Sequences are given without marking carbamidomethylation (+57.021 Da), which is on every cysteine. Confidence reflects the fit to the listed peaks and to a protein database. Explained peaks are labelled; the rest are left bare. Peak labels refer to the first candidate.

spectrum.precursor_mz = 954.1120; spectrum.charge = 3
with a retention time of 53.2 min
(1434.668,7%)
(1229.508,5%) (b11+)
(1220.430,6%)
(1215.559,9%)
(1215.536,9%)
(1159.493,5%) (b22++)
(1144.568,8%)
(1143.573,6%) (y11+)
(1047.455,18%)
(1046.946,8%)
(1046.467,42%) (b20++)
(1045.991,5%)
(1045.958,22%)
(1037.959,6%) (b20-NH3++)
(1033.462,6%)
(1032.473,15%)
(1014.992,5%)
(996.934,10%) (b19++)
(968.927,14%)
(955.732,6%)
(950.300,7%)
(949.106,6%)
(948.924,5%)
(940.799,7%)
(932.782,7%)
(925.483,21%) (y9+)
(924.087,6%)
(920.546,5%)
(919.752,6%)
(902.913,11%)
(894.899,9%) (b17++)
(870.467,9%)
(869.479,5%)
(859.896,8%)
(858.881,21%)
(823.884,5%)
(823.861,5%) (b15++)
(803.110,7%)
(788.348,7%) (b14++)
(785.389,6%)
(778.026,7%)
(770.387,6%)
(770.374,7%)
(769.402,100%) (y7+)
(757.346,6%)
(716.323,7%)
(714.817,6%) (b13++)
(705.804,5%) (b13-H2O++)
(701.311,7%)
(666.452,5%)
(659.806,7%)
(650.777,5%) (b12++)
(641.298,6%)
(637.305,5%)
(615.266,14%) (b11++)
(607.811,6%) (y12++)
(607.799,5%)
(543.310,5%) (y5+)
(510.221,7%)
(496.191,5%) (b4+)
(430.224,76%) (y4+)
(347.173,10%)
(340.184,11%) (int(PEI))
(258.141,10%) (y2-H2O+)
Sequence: TPHCFLTDQ[Deamidated]GAAQFAAAM[Oxidation]GVPEIPGEK, probability 80% / something unlisted, probability 20%

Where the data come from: The sample: organism: Macaca fascicularis; material: sperm. The peptides result from digestion with trypsin. For these measurements the instrument was timsTOF Pro.